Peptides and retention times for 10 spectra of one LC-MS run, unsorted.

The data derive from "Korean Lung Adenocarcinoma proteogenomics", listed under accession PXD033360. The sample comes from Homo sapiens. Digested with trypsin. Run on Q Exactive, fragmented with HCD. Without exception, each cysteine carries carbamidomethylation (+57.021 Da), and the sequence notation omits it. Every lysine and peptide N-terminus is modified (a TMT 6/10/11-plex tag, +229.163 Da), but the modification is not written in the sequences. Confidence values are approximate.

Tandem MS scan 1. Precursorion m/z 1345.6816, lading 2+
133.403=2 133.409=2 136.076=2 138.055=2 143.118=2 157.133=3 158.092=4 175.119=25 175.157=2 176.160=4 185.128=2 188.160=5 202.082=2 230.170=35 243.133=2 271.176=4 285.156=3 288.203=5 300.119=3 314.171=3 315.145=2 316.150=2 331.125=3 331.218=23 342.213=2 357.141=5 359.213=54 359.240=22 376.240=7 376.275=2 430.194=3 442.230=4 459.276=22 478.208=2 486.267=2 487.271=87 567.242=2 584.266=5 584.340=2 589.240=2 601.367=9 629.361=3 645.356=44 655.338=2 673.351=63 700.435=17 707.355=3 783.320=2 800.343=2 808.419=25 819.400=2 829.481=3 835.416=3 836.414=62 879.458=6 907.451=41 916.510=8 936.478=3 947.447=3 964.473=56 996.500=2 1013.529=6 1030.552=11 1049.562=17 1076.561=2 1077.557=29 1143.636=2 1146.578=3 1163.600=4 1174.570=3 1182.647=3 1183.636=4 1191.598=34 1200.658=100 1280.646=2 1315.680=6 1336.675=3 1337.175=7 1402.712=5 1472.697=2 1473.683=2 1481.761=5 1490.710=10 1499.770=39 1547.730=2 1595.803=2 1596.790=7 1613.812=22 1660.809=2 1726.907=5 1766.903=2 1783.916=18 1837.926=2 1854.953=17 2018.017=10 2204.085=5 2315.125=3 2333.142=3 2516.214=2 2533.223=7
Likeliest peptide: EQWYAGINPSDGINSEVLEAIR, 99%
Identified fragments:
m/z 136.076: immonium Y
m/z 157.133: internal-AI-CO
m/z 158.092: y1-NH3
m/z 175.119: y1
m/z 185.128: internal-AI
m/z 202.082: internal-NS
m/z 230.170: tag ion
m/z 243.133: internal-LE
m/z 271.176: y2-NH3
m/z 285.156: internal-GIN
m/z 288.203: y2
m/z 300.119: internal-PSD
m/z 314.171: internal-LEA
m/z 315.145: internal-QW
m/z 316.150: internal-SEV
m/z 331.125: internal-NSE
m/z 331.218: a1
m/z 342.213: y3-NH3
m/z 357.141: internal-PSDG
m/z 359.213: b1
m/z 359.240: y3
m/z 430.194: internal-NSEV
m/z 459.276: a2
m/z 478.208: internal-QWY
m/z 487.271: b2
m/z 584.266: internal-PSDGIN
m/z 584.340: y5-NH3
m/z 601.367: y5
m/z 645.356: a3
m/z 655.338: b3-H2O
m/z 673.351: b3
m/z 700.435: y6
m/z 808.419: a4
m/z 829.481: y7
m/z 836.414: b4
m/z 879.458: a5
m/z 907.451: b5
m/z 916.510: y8
m/z 936.478: a6
m/z 947.447: b6-NH3
m/z 964.473: b6
m/z 1013.529: y9-NH3
m/z 1030.552: y9
m/z 1049.562: a7
m/z 1077.557: b7
m/z 1143.636: y10
m/z 1163.600: a8
m/z 1174.570: b8-NH3
m/z 1182.647: y11-H2O
m/z 1183.636: y11-NH3
m/z 1191.598: b8
m/z 1200.658: y11
m/z 1315.680: y12
m/z 1336.675: prec-H2O++
m/z 1337.175: prec-NH3++
m/z 1402.712: y13
m/z 1472.697: b11-H2O
m/z 1473.683: b11-NH3
m/z 1481.761: y14-H2O
m/z 1490.710: b11
m/z 1499.770: y14
m/z 1547.730: b12
m/z 1595.803: y15-H2O
m/z 1596.790: y15-NH3
m/z 1613.812: y15
m/z 1660.809: b13
m/z 1726.907: y16
m/z 1766.903: y17-NH3
m/z 1783.916: y17
m/z 1837.926: y18-NH3
m/z 1854.953: y18
m/z 2018.017: y19
m/z 2204.085: y20
RT (min): 171.4

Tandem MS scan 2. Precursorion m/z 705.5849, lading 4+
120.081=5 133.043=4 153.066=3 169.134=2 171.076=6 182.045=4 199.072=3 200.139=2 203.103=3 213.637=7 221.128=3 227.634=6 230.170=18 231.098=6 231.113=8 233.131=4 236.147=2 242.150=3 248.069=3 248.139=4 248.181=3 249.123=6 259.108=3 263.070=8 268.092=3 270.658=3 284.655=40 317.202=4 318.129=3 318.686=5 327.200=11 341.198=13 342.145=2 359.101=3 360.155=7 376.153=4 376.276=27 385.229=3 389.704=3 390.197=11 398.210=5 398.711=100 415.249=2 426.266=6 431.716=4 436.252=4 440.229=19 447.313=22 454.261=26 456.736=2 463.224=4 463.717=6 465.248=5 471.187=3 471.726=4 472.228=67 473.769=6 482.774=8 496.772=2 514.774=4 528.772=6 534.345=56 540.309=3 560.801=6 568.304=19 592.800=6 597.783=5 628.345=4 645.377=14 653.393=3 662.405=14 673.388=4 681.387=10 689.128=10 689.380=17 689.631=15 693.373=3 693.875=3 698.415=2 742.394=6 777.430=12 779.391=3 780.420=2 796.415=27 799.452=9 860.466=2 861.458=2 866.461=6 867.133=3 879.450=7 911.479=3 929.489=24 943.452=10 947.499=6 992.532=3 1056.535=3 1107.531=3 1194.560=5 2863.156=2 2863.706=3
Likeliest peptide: SHNLDM(+15.99)IQFTESCSM(+15.99)DQSAK, 99%
Identified fragments:
m/z 120.081: immonium F
m/z 133.043: immonium C(cam)
m/z 203.103: internal-TE-CO
m/z 221.128: internal-FT-CO
m/z 227.634: b2++
m/z 230.170: tag ion
m/z 231.098: internal-TE
m/z 231.113: internal-FT-H2O
m/z 242.150: internal-IQ
m/z 248.069: internal-SC
m/z 249.123: internal-FT
m/z 263.070: internal-DM(+15.99)
m/z 284.655: b3++
m/z 317.202: b1
m/z 318.129: internal-TES
m/z 341.198: b4++
m/z 376.153: internal-LDM(+15.99)
m/z 376.276: y1
m/z 389.704: b5-H2O++
m/z 390.197: b5-NH3++
m/z 398.711: b5++
m/z 426.266: a2
m/z 436.252: b2-H2O
m/z 447.313: y2
m/z 454.261: b2
m/z 463.224: b6-H2O++
m/z 463.717: b6-NH3++
m/z 472.228: b6++
m/z 528.772: b7++
m/z 534.345: y3
m/z 540.309: a3
m/z 568.304: b3
m/z 592.800: b8++
m/z 645.377: y4-NH3
m/z 653.393: a4
m/z 662.405: y4
m/z 681.387: b4
m/z 777.430: y5
m/z 779.391: b5-NH3
m/z 796.415: b5
m/z 860.466: y6-CH4SO
m/z 879.450: b6-CH4SO
m/z 943.452: b6
m/z 947.499: y7-CH4SO
m/z 992.532: b7-CH4SO
m/z 1056.535: b7
m/z 1107.531: y8-CH4SO
m/z 1194.560: y9-CH4SO
RT (min): 108.1

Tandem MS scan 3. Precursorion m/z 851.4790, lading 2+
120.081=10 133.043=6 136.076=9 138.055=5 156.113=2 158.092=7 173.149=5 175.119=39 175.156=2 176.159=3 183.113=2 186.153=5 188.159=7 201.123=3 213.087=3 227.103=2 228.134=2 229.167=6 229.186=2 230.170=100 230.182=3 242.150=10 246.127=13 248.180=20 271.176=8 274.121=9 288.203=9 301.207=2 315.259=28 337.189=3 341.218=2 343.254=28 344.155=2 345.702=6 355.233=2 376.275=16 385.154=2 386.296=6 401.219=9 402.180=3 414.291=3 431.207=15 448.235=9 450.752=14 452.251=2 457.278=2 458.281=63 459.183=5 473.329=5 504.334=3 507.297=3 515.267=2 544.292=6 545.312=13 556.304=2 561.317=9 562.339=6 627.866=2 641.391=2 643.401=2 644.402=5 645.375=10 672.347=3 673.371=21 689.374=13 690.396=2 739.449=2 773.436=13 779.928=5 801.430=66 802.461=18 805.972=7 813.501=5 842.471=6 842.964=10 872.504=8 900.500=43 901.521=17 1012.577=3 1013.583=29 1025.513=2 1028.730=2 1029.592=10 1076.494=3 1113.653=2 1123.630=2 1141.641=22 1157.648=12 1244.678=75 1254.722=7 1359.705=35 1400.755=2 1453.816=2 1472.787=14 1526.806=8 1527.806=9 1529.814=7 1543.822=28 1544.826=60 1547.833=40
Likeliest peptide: LDSQQVLQLCLR, 99%
Identified fragments:
m/z 133.043: immonium C(cam)
m/z 158.092: y1-NH3
m/z 175.119: y1
m/z 228.134: internal-QV
m/z 230.170: tag ion
m/z 242.150: internal-LQ
m/z 246.127: internal-LC-CO
m/z 271.176: y2-NH3
m/z 274.121: internal-LC
m/z 288.203: y2
m/z 315.259: a1
m/z 341.218: internal-QVL
m/z 343.254: b1
m/z 344.155: internal-SQQ
m/z 355.233: internal-LQL
m/z 402.180: internal-QLC
m/z 431.207: y3-NH3
m/z 448.235: y3
m/z 458.281: b2
m/z 459.183: internal-DSQQ
m/z 515.267: internal-LQLC
m/z 544.292: y4-NH3
m/z 545.312: b3
m/z 561.317: y4
m/z 645.375: a4
m/z 672.347: y5-NH3
m/z 673.371: b4
m/z 689.374: y5
m/z 773.436: a5
m/z 801.430: b5
m/z 802.461: y6
m/z 842.471: prec-H2O++
m/z 842.964: prec-NH3++
m/z 872.504: a6
m/z 900.500: b6
m/z 901.521: y7
m/z 1013.583: b7
m/z 1029.592: y8
m/z 1113.653: a8
m/z 1123.630: b8-H2O
m/z 1141.641: b8
m/z 1157.648: y9
m/z 1244.678: y10
m/z 1254.722: b9
m/z 1359.705: y11
RT (min): 157.8

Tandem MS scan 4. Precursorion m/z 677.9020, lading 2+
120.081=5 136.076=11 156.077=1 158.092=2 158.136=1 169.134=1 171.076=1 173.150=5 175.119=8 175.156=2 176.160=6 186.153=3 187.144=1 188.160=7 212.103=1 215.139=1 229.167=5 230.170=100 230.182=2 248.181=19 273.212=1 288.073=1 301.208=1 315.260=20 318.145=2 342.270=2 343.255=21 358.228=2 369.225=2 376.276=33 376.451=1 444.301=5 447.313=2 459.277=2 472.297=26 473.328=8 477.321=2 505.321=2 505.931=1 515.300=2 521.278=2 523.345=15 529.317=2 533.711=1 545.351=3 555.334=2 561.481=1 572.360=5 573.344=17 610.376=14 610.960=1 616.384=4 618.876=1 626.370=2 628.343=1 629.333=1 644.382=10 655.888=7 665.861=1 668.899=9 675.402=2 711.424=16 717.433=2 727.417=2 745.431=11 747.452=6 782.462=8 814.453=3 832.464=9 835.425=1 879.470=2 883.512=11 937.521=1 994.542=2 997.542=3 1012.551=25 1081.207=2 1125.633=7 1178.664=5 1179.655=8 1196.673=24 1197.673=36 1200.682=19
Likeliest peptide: IETATSFK, 99%
Identified fragments:
m/z 120.081: immonium F
m/z 230.170: tag ion
m/z 315.260: a1
m/z 343.255: b1
m/z 376.276: y1
m/z 444.301: a2
m/z 472.297: b2
m/z 523.345: y2
m/z 545.351: a3
m/z 555.334: b3-H2O
m/z 573.344: b3
m/z 610.376: y3
m/z 616.384: a4
m/z 626.370: b4-H2O
m/z 644.382: b4
m/z 668.899: prec-H2O++
m/z 711.424: y4
m/z 717.433: a5
m/z 727.417: b5-H2O
m/z 745.431: b5
m/z 782.462: y5
m/z 814.453: b6-H2O
m/z 832.464: b6
m/z 883.512: y6
m/z 994.542: y7-H2O
m/z 1012.551: y7
RT (min): 130.9

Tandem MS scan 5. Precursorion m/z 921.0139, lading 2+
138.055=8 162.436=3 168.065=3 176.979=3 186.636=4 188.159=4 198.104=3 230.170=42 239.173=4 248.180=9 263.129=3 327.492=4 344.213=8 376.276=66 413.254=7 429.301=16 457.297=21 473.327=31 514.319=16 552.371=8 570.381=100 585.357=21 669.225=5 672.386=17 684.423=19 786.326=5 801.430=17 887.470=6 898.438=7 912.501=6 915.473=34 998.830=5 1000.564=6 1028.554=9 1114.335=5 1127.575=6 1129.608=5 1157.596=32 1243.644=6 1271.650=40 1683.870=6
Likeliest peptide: GGIGASENLENPPK, 99%
Identified fragments:
m/z 230.170: tag ion
m/z 344.213: b2
m/z 376.276: y1
m/z 429.301: a3
m/z 457.297: b3
m/z 473.327: y2
m/z 514.319: b4
m/z 552.371: y3-H2O
m/z 570.381: y3
m/z 585.357: b5
m/z 672.386: b6
m/z 684.423: y4
m/z 801.430: b7
m/z 898.438: b8-NH3
m/z 912.501: prec-NH3++
m/z 915.473: b8
m/z 1000.564: a9
m/z 1028.554: b9
m/z 1129.608: a10
m/z 1157.596: b10
m/z 1243.644: a11
m/z 1271.650: b11
RT (min): 120.3

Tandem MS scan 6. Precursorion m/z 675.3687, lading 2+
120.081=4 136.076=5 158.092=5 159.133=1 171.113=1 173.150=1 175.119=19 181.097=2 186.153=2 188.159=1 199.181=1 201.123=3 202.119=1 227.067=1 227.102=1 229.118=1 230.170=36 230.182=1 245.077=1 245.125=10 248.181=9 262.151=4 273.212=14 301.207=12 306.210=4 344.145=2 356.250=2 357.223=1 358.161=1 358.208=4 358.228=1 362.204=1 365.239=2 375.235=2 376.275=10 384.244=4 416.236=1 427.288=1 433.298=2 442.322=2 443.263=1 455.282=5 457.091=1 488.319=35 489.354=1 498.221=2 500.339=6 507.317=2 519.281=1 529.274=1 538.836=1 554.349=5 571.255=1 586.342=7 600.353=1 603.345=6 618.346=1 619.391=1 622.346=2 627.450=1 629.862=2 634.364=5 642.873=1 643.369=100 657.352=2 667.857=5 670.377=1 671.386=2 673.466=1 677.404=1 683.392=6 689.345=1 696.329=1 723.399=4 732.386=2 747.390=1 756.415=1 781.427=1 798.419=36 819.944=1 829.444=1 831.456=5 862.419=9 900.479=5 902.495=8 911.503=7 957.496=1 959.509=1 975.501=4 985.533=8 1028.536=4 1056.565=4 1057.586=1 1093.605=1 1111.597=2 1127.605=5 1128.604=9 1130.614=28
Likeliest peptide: AM(+15.99)AVEDIISR, 99%
Identified fragments:
m/z 158.092: y1-NH3
m/z 175.119: y1
m/z 230.170: tag ion
m/z 245.125: y2-NH3
m/z 262.151: y2
m/z 273.212: a1
m/z 301.207: b1
m/z 344.145: internal-VED
m/z 357.223: y3-H2O
m/z 358.161: internal-EDI
m/z 358.208: y3-NH3
m/z 375.235: y3
m/z 384.244: b2-CH4SO
m/z 416.236: y7++
m/z 455.282: b3-CH4SO
m/z 488.319: y4
m/z 519.281: b3
m/z 554.349: b4-CH4SO
m/z 603.345: y5
m/z 618.346: b4
m/z 643.369: prec-CH4SO++
m/z 683.392: b5-CH4SO
m/z 732.386: y6
m/z 747.390: b5
m/z 798.419: b6-CH4SO
m/z 831.456: y7
m/z 862.419: b6
m/z 902.495: y8
m/z 911.503: b7-CH4SO
m/z 957.496: b7-H2O
m/z 975.501: b7
m/z 985.533: y9-CH4SO
RT (min): 137.0

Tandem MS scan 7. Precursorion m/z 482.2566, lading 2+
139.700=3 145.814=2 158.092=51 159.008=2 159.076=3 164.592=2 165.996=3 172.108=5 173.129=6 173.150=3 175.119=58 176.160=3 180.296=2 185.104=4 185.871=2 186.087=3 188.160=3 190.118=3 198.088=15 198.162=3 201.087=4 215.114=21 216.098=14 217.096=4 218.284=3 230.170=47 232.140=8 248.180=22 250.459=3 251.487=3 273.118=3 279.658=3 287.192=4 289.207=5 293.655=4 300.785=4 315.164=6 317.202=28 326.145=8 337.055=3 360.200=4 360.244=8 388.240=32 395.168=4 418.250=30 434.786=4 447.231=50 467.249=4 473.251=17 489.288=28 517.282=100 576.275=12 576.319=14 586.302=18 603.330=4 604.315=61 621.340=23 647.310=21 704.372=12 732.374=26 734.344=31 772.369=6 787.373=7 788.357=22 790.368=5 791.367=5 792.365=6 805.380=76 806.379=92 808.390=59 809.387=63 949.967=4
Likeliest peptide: SAESQGR, 99%
Identified fragments:
m/z 158.092: y1-NH3
m/z 175.119: y1
m/z 186.087: internal-QG
m/z 198.088: internal-SQ-H2O
m/z 201.087: internal-AE
m/z 215.114: y2-NH3
m/z 216.098: internal-SQ
m/z 230.170: tag ion
m/z 232.140: y2
m/z 273.118: internal-SQG
m/z 289.207: a1
m/z 317.202: b1
m/z 360.200: y3
m/z 360.244: a2
m/z 388.240: b2
m/z 447.231: y4
m/z 473.251: prec-H2O++
m/z 489.288: a3
m/z 517.282: b3
m/z 576.275: y5
m/z 576.319: a4
m/z 586.302: b4-H2O
m/z 604.315: b4
m/z 647.310: y6
m/z 732.374: b5
m/z 772.369: b6-NH3
RT (min): 52.2

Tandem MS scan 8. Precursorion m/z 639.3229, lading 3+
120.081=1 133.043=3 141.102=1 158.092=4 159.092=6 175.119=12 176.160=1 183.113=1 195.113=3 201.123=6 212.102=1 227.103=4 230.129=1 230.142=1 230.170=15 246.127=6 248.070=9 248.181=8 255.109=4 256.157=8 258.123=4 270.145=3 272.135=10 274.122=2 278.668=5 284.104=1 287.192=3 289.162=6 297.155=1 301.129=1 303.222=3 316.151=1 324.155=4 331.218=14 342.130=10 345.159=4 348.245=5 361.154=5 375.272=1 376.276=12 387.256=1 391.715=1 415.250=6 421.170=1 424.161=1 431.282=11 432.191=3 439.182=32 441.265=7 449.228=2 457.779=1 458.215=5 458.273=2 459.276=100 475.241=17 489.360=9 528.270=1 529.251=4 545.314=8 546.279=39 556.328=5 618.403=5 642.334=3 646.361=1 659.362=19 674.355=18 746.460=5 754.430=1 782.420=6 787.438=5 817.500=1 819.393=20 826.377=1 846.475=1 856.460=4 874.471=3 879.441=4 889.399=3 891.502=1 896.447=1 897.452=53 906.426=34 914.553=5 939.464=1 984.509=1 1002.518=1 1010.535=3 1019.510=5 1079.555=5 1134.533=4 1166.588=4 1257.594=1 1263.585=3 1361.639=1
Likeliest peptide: TQPPEDISCIAWNR, 99%
Identified fragments:
m/z 133.043: immonium C(cam)
m/z 158.092: y1-NH3
m/z 159.092: immonium W
m/z 175.119: y1
m/z 183.113: internal-IS-H2O
m/z 195.113: internal-PP
m/z 201.123: internal-IS
m/z 227.103: internal-PE
m/z 230.129: internal-AW-CO
m/z 230.170: tag ion
m/z 246.127: internal-CI-CO
m/z 248.070: internal-SC
m/z 258.123: internal-AW
m/z 272.135: y2-NH3
m/z 274.122: internal-CI
m/z 289.162: y2
m/z 301.129: internal-WN
m/z 303.222: a1
m/z 316.151: internal-DIS
m/z 324.155: internal-PPE
m/z 331.218: b1
m/z 342.130: internal-PED
m/z 345.159: internal-CIA
m/z 361.154: internal-ISC
m/z 431.282: a2
m/z 432.191: internal-SCIA
m/z 439.182: internal-PPED
m/z 441.265: b2-H2O
m/z 458.215: y3-NH3
m/z 459.276: b2
m/z 475.241: y3
m/z 528.270: y4-H2O
m/z 529.251: y4-NH3
m/z 546.279: y4
m/z 556.328: b3
m/z 642.334: y5-NH3
m/z 659.362: y5
m/z 754.430: a5
m/z 782.420: b5
m/z 819.393: y6
m/z 879.441: b6-H2O
m/z 889.399: y7-NH3
m/z 897.452: b6
m/z 906.426: y7
m/z 1010.535: b7
m/z 1019.510: y8
m/z 1079.555: b8-H2O
m/z 1134.533: y9
m/z 1257.594: b9
m/z 1263.585: y10
RT (min): 145.8

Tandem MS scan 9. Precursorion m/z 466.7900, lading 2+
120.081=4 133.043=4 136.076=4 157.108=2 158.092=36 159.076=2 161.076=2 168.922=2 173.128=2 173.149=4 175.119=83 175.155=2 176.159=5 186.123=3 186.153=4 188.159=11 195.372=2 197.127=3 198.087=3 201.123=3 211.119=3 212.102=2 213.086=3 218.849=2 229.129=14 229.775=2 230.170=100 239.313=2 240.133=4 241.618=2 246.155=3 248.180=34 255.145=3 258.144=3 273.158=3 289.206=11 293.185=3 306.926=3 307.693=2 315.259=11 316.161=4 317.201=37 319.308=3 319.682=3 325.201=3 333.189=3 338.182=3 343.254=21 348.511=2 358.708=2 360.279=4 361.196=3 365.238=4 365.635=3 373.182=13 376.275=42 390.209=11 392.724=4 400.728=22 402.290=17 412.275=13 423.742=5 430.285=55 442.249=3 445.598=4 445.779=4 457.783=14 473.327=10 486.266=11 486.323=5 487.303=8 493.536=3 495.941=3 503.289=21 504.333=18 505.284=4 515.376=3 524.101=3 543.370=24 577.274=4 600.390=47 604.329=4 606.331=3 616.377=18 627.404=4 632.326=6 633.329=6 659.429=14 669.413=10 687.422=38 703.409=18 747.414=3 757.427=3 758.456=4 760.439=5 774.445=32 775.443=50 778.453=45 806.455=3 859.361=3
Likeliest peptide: SIIGSAR, 99%
Identified fragments:
m/z 157.108: y1-H2O
m/z 158.092: y1-NH3
m/z 159.076: internal-SA
m/z 175.119: y1
m/z 229.129: y2-NH3
m/z 230.170: tag ion
m/z 240.133: internal-IGS-H2O
m/z 246.155: y2
m/z 258.144: internal-IGS
m/z 289.206: a1
m/z 316.161: y3-NH3
m/z 317.201: b1
m/z 333.189: y3
m/z 373.182: y4-NH3
m/z 390.209: y4
m/z 402.290: a2
m/z 412.275: b2-H2O
m/z 430.285: b2
m/z 457.783: prec-H2O++
m/z 486.266: y5-NH3
m/z 503.289: y5
m/z 515.376: a3
m/z 543.370: b3
m/z 600.390: b4
m/z 616.377: y6
m/z 659.429: a5
m/z 669.413: b5-H2O
m/z 687.422: b5
m/z 758.456: b6
RT (min): 98.5

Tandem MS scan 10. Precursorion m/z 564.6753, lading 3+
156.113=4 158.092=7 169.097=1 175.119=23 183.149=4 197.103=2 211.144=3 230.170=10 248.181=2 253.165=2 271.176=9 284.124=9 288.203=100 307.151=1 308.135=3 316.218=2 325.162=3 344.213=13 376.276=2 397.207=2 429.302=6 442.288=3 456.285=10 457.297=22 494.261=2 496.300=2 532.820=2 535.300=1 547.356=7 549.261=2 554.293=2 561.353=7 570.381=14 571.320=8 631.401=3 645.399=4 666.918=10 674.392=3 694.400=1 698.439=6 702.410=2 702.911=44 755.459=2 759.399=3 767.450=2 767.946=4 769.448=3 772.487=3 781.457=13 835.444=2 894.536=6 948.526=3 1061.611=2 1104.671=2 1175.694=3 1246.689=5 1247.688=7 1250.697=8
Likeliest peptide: NIIQGRPLPADLR, 99%
Identified fragments:
m/z 158.092: y1-NH3
m/z 169.097: internal-PA
m/z 175.119: y1
m/z 183.149: internal-PL-CO
m/z 211.144: internal-PL
m/z 230.170: tag ion
m/z 271.176: y2-NH3
m/z 284.124: internal-PAD
m/z 288.203: y2
m/z 316.218: a1
m/z 344.213: b1
m/z 397.207: internal-LPAD
m/z 429.302: a2
m/z 456.285: b6++
m/z 457.297: b2
m/z 494.261: internal-PLPAD
m/z 496.300: b7-NH3++
m/z 554.293: y5-NH3
m/z 561.353: b8++
m/z 570.381: b3
m/z 571.320: y5
m/z 645.399: b10++
m/z 694.400: b11-NH3++
m/z 698.439: b4
m/z 702.911: b11++
m/z 755.459: b5
m/z 781.457: y7
m/z 894.536: b6-NH3
m/z 1104.671: b8-NH3
RT (min): 125.2